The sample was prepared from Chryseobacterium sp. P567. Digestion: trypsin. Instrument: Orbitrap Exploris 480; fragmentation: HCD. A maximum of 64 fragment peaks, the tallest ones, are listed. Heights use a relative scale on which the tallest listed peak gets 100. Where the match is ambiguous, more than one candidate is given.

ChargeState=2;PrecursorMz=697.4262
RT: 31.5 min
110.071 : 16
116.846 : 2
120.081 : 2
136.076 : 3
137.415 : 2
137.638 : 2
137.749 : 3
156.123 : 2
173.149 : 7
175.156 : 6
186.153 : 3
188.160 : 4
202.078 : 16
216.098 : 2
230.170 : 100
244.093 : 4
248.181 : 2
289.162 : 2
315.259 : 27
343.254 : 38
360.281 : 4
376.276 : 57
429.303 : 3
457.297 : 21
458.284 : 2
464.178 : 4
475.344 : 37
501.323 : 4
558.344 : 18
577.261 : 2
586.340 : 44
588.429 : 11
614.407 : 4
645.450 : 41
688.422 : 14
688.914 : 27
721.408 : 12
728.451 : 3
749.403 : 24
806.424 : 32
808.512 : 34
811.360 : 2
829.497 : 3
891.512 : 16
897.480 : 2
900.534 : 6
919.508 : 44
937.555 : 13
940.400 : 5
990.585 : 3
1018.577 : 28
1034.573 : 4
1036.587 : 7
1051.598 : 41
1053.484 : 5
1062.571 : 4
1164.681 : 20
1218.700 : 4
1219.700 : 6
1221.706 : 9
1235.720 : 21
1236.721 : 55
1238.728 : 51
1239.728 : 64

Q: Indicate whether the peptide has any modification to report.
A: Yes: a TMT 6/10/11-plex tag on the N-terminus and a TMT 6/10/11-plex tag on K8.

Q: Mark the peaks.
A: y1 +K(+229.16) (376.276) | y2 +V (475.344) | y3 +I (588.429) | y4 +G (645.450) | y5 +Y (808.512) | y6 +E (937.555) | y7 +N (1051.598) | b1 +(+229.16)-L (343.254) | b2 +N (457.297) | b3 +E (586.340) | b4 +Y (749.403) | b5 +G (806.424) | b6 +I (919.508) | b7 +V (1018.577) | y7-NH3 (1034.573) | a1 (315.259) | a2 (429.303) | a3 (558.344) | a4 (721.408) | a6 (891.512) | a7 (990.585) | parent-H2O^2+ (688.422) | parent-NH3^2+ (688.914) | int. NE-CO (216.098) | int. NE (244.093) | int. NEYG (464.178) | imm Y (136.076) | whole tag (230.170)

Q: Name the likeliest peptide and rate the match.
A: (+229.16)-LNEYGIVK(+229.16) - confident

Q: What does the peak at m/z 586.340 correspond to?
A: What appears at m/z 586.340 is b3, namely the first 3 residues (LNE), charge 1+.

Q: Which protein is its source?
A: DUF4197 family protein (EU348_03045, A0A411DIJ7, Chryseobacterium indologenes), residues 155 to 162 (other genes whose proteins hold it: 1).

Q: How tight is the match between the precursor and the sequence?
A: That is an error of -0.3 ppm, since the calculated m/z is 697.4264.

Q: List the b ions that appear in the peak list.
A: b1, b2, b3, b4, b5, b6 and b7.